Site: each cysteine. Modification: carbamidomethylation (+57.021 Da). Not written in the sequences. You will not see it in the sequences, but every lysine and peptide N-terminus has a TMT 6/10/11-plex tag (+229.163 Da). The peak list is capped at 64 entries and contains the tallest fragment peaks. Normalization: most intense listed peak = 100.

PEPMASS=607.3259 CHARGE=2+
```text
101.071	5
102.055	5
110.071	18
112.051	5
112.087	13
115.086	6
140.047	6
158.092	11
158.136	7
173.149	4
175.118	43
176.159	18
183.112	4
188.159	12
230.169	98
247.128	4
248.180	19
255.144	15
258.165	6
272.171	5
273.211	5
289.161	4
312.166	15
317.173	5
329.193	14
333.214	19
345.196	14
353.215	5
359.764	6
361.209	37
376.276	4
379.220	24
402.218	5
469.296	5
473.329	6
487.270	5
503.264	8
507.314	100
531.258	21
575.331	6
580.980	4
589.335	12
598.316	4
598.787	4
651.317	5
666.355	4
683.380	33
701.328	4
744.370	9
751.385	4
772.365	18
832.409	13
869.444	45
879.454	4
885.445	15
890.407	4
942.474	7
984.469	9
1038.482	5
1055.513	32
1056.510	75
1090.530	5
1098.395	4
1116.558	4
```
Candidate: DGEP[+15.9949]GALGPR
Confidence: favoured, 75%
Lower-ranked matches: something unlisted (outside chance, 25%)
Peak annotations:
```text
101.071	5 ?
102.055	5 imm(E)
110.071	18 ?
112.051	5 ?
112.087	13 imm(R-NH3)
115.086	6 ?
140.047	6 ?
158.092	11 y1-NH3
158.136	7 ?
173.149	4 ?
175.118	43 y1
176.159	18 ?
183.112	4 ?
188.159	12 ?
230.169	98 intact tag
247.128	4 ?
248.180	19 ?
255.144	15 y2-NH3
258.165	6 ?
272.171	5 y2
273.211	5 ?
289.161	4 ?
312.166	15 y3-NH3
317.173	5 ?
329.193	14 y3
333.214	19 ?
345.196	14 b1
353.215	5 ?
359.764	6 ?
361.209	37 ?
376.276	4 ?
379.220	24 ?
402.218	5 b2
469.296	5 ?
473.329	6 ?
487.270	5 ?
503.264	8 a3
507.314	100 ?
531.258	21 b3
575.331	6 ?
580.980	4 ?
589.335	12 ?
598.316	4 p-H2O(2+)
598.787	4 ?
651.317	5 ?
666.355	4 y7-NH3
683.380	33 y7
701.328	4 b5
744.370	9 a6
751.385	4 ?
772.365	18 b6
832.409	13 ?
869.444	45 y9
879.454	4 ?
885.445	15 b7
890.407	4 ?
942.474	7 b8
984.469	9 ?
1038.482	5 ?
1055.513	32 ?
1056.510	75 ?
1090.530	5 ?
1098.395	4 ?
1116.558	4 ?
```

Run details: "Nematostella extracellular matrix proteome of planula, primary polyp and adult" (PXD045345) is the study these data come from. organism=Nematostella vectensis. Proteolytic enzyme: trypsin. Run on Q Exactive.